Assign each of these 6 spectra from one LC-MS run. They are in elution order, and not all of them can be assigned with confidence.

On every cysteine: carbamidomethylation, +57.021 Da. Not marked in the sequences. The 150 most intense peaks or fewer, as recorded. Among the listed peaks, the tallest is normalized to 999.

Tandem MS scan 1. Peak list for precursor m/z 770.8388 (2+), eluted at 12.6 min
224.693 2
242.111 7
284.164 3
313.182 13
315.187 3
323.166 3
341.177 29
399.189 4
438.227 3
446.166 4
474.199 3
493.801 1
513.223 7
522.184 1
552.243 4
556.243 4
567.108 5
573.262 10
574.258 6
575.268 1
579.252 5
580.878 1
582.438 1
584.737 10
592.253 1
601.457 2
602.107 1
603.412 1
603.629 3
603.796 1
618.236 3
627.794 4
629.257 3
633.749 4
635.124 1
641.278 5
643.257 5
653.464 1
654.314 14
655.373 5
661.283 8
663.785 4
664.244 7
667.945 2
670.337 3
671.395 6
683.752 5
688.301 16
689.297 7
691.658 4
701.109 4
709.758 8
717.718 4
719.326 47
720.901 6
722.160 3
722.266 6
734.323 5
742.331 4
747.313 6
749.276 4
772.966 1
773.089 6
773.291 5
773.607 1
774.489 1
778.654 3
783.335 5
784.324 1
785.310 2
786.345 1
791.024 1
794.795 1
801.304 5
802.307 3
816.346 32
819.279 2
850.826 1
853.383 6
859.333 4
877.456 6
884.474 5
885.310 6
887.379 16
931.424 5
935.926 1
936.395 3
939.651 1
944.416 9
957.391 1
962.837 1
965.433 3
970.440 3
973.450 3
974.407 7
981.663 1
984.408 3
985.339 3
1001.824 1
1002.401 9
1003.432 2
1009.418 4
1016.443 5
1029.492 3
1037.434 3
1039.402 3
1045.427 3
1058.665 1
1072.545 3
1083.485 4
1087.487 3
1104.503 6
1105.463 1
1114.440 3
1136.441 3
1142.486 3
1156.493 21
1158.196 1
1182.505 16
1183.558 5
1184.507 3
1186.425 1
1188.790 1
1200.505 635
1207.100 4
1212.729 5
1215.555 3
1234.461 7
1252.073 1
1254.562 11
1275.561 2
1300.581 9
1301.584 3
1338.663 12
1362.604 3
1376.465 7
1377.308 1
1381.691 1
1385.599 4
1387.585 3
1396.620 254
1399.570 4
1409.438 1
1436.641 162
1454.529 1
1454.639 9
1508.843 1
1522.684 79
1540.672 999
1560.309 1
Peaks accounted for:
* 242.111 = b3
* 323.166 = b4-H2O
* 341.177 = b4
* 399.189 = y4
* 438.227 = b5
* 573.262 = y6
* 592.253 = y12-NH3++
* 641.278 = y13-H2O++
* 654.314 = b7
* 688.301 = y7
* 742.331 = y15++
* 816.346 = y8
* 887.379 = y9
* 984.408 = y10-H2O
* 1002.401 = y10
* 1037.434 = b11-H2O
* 1142.486 = b12
* 1182.505 = y12-H2O
* 1200.505 = y12
* 1385.599 = b15
* 1396.620 = y14
* 1540.672 = precursor
Top hit: GSPVPTDAQDSSATAH
P(correct): 90%
Also possible: nothing close
Elemental formula: C62H97N19O27; Precursor error: -11.1 ppm; Organism: Periconia digitata; Cleavage: one end was not made by the enzyme

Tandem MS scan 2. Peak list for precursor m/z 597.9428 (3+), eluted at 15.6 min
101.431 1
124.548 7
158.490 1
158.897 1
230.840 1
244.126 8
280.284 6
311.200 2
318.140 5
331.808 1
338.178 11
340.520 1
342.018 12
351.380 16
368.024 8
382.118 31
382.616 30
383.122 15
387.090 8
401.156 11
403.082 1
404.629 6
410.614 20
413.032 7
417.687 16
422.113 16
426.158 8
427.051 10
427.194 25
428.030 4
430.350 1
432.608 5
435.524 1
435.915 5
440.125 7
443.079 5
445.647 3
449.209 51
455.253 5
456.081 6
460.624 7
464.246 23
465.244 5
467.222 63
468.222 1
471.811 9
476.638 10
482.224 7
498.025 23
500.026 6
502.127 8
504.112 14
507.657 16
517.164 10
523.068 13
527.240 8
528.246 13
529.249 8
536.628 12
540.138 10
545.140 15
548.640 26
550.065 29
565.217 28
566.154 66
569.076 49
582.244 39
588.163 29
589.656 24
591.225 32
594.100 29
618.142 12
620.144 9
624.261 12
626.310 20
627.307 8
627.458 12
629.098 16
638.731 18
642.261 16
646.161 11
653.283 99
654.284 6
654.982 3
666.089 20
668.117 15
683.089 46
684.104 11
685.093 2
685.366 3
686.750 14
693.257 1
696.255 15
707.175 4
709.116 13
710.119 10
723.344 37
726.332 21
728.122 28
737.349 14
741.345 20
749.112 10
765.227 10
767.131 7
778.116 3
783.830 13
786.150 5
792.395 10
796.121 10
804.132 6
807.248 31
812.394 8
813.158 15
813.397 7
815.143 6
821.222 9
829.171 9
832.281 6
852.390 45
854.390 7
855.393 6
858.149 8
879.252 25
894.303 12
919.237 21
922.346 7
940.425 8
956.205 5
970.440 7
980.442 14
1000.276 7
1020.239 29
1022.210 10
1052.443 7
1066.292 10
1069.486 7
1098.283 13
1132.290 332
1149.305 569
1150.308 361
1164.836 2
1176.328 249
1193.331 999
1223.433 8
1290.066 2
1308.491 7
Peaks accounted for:
* 244.126 = b2
* 417.687 = y7-H2O++
* 464.246 = y4
* 527.240 = b5
* 626.310 = b6
* 723.344 = y6
* 726.332 = y13++
* 741.345 = b7
* 852.390 = y7
* 940.425 = b9
* 980.442 = y8
* 1052.443 = b10-NH3
* 1069.486 = b10
Top hit: KDPDAVDAQEVCPGYK
P(correct): 75%
Also possible: something unlisted (prob. 25%)

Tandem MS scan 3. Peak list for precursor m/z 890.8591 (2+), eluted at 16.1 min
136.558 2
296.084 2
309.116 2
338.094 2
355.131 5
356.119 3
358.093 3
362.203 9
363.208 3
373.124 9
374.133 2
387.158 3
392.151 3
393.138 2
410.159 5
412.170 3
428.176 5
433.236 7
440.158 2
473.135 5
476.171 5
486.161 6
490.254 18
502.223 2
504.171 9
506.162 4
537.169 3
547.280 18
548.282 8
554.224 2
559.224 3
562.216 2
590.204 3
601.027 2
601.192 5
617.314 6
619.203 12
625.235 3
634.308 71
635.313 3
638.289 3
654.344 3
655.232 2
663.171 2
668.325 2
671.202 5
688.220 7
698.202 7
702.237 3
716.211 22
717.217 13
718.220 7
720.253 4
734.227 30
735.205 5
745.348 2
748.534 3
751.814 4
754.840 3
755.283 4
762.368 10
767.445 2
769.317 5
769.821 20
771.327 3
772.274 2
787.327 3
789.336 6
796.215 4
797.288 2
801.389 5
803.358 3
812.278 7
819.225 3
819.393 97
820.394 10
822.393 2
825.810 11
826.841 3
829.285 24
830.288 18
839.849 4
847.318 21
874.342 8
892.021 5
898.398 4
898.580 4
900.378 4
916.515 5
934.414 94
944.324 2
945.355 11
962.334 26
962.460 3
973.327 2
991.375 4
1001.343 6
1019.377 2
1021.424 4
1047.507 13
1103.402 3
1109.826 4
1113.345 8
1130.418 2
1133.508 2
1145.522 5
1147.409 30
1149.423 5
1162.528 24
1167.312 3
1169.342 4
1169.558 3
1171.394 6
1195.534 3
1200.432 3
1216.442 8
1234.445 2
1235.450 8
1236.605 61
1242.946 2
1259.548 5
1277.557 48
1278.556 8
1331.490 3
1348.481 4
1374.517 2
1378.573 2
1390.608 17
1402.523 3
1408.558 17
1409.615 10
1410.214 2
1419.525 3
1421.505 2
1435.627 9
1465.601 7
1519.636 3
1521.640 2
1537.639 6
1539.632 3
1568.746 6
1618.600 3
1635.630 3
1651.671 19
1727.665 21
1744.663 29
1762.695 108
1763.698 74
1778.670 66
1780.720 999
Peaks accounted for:
* 362.203 = y3
* 363.208 = y3 13C
* 433.236 = y4
* 486.161 = b4-H2O
* 490.254 = y5
* 504.171 = b4
* 547.280 = y6
* 548.282 = y6 13C
* 601.192 = b5-H2O
* 619.203 = b5
* 634.308 = y7
* 635.313 = y7 13C
* 716.211 = b6-H2O
* 717.217 = b6-H2O 13C
* 718.220 = b6-H2O 13C2
* 734.227 = b6
* 745.348 = y8-NH3
* 762.368 = y8
* 769.317 = y15++
* 801.389 = y9-H2O
* 819.393 = y9
* 820.394 = y9 13C
* 829.285 = b7-H2O
* 830.288 = b7-H2O 13C
* 847.318 = b7
* 934.414 = y10
* 944.324 = b8-H2O
* 962.334 = b8
* 1001.343 = b9-H2O
* 1047.507 = y11
* 1145.522 = y12-NH3
* 1147.409 = b10
* 1162.528 = y12
* 1216.442 = b11-H2O
* 1234.445 = b11
* 1259.548 = y13-H2O
* 1277.557 = y13
* 1278.556 = y13 13C
* 1348.481 = b13
* 1390.608 = y14-H2O
* 1402.523 = b14-NH3
* 1419.525 = b14
* 1519.636 = y15-H2O
* 1537.639 = y15
* 1651.671 = y16
* 1780.720 = precursor
Top hit: ENEMDDLDGQSGGANTK
P(correct): 99%
Also possible: nothing close
Elemental formula: C68H109N21O33S; Precursor error: -10.2 ppm; Organism: Periconia digitata; Cleavage: one end was not made by the enzyme

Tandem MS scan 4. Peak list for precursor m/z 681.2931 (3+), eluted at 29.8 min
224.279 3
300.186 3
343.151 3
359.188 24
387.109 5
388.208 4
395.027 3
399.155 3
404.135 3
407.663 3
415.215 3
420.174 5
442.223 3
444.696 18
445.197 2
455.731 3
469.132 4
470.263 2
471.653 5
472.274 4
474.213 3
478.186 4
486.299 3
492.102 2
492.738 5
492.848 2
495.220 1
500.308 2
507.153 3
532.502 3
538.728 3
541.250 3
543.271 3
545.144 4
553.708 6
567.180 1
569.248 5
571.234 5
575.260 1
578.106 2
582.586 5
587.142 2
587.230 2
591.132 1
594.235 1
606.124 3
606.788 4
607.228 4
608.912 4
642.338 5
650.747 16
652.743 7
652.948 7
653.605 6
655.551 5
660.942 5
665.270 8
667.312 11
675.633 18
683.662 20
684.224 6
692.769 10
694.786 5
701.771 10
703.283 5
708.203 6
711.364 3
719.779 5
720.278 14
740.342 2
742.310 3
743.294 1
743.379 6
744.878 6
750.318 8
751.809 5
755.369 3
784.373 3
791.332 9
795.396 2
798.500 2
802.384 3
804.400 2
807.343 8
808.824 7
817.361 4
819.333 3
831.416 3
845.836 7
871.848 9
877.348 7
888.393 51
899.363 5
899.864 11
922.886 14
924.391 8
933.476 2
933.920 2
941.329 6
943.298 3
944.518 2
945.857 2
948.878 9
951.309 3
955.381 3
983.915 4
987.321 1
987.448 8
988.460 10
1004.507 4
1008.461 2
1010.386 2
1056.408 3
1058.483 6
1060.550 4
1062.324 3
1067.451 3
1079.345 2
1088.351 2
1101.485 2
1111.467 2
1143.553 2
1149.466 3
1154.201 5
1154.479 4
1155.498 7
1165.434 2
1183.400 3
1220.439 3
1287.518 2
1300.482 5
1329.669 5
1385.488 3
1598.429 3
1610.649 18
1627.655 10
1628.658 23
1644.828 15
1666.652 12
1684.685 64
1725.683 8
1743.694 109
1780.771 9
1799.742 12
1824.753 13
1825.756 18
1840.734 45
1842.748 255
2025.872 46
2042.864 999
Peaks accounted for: none
Top hit: unidentified

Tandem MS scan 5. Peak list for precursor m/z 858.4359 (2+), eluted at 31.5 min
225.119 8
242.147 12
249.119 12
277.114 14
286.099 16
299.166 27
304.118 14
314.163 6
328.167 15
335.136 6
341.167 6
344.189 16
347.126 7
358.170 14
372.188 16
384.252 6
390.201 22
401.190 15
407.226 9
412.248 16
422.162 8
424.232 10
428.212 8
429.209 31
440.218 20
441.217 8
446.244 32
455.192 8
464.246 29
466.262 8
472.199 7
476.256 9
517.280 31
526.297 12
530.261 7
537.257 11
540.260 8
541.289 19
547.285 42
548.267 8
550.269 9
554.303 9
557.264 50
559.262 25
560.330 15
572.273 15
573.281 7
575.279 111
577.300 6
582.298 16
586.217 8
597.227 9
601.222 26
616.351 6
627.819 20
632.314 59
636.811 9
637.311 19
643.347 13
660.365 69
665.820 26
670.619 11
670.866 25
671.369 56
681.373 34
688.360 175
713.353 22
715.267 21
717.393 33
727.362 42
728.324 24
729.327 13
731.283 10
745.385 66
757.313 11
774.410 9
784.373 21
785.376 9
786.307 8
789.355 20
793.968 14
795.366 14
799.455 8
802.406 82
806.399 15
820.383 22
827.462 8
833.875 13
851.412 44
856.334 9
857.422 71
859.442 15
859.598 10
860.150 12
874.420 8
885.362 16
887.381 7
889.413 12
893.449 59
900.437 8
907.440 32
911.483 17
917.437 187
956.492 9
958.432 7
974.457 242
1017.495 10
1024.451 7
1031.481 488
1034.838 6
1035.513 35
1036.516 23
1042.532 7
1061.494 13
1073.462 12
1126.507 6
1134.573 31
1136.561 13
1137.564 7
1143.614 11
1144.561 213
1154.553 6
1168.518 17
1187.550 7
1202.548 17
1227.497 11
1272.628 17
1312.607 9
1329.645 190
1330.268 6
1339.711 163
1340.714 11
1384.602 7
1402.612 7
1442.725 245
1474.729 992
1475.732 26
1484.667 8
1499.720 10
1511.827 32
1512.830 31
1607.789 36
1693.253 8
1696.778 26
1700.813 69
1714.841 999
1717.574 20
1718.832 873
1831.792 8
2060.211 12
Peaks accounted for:
* 225.119 = b2-NH3
* 242.147 = b2
* 554.303 = a5
* 560.330 = y6
* 582.298 = b5
* 681.373 = b6
* 806.399 = y8
* 893.449 = b8-NH3
* 907.440 = y9
* 1017.495 = y10-H2O
* 1035.513 = y10
* 1036.516 = y10 13C
* 1134.573 = y11
* 1474.729 = y14
* 1475.732 = y14 13C
Top hit: LQPGWVQTDMGTLAAK
P(correct): 45%
Also possible: something unlisted (prob. 55%)

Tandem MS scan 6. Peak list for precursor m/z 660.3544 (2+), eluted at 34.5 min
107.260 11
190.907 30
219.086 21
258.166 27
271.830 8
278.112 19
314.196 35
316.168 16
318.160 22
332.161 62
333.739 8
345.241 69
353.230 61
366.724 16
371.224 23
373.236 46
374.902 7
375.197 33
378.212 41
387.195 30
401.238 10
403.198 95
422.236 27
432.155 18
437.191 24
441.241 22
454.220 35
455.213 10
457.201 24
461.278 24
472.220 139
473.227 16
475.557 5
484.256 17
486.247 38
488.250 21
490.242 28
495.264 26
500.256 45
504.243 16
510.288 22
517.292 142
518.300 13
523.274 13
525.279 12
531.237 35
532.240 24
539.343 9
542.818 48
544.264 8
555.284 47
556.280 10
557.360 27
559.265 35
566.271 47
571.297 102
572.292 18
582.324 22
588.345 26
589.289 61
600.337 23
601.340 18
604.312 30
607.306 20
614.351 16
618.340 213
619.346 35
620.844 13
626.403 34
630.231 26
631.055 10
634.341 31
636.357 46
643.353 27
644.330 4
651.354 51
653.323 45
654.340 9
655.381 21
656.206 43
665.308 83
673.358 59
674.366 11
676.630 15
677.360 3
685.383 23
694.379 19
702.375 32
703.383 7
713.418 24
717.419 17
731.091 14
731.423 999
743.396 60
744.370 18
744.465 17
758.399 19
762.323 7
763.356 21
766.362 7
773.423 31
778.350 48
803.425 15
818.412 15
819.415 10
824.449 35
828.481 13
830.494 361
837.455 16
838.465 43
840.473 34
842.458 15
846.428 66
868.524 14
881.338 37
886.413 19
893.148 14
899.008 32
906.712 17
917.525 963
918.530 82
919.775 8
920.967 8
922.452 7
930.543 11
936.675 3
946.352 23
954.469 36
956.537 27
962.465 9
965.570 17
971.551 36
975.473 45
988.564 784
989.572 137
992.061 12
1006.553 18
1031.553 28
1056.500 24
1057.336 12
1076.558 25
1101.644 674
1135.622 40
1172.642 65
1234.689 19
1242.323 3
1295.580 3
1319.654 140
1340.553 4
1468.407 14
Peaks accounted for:
* 316.168 = int(MLA)
* 332.161 = b3
* 371.224 = int(LASV)
* 401.238 = int(SVLT)
* 403.198 = b4
* 472.220 = b5-H2O
* 473.227 = b5-H2O 13C
* 517.292 = y5
* 518.300 = y5 13C
* 542.818 = y11-NH3++
* 589.289 = b6
* 600.337 = y6-H2O
* 601.340 = y6-H2O 13C
* 618.340 = y6
* 619.346 = y6 13C
* 651.354 = precursor-H2O++
* 702.375 = b7
* 703.383 = b7 13C
* 713.418 = y7-H2O
* 731.423 = y7
* 803.425 = b8
* 830.494 = y8
* 917.525 = y9
* 918.530 = y9 13C
* 975.473 = b10
* 988.564 = y10
* 989.572 = y10 13C
* 1101.644 = y11
Top hit: SMLASVLTGDVVK
P(correct): 99%
Also possible: nothing close
Elemental formula: C57H102N14O19S; Precursor error: -17.0 ppm; Organism: Periconia digitata; Cleavage: one end was not made by the enzyme

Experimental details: Sample from Periconia digitata. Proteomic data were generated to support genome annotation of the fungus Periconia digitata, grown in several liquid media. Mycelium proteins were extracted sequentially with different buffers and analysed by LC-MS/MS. The sample: strain: Y3 (CNCM I-4278); material: mycelium. Digestion of the proteins employed trypsin. Instrument: timsTOF Pro.